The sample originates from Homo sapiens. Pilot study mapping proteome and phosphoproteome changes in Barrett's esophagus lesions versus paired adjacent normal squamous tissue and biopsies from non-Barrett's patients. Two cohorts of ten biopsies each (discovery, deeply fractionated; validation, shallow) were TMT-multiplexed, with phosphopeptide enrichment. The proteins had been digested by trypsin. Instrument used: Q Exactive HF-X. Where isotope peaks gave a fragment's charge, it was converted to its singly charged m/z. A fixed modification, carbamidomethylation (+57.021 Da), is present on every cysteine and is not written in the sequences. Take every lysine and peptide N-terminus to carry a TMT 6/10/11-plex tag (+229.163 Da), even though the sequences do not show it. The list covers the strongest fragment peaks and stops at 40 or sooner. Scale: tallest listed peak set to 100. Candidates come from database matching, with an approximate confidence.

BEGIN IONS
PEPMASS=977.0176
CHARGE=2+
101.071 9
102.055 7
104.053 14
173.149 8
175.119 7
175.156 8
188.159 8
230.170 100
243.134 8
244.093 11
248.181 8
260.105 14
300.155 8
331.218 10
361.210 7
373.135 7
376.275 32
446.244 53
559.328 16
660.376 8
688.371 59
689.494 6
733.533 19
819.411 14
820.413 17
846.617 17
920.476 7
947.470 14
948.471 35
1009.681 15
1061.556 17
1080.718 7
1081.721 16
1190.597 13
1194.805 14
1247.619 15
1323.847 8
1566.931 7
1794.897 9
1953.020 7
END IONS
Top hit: MQEFMILPVGAANFR
Confidence: 0.45
Other possibilities: ESLVGATALSDRGEYR, 0.10; none of these, 0.45
The evidence is split between these peptides.
Measured neutral mass: 1952.021 Da
Peak assignments for the leading candidate: tag ion = 230.170, imm. M = 104.053, imm. Q = 101.071, y1 = 175.119, b1 = 361.210, parent = 1953.020, imm. E = 102.055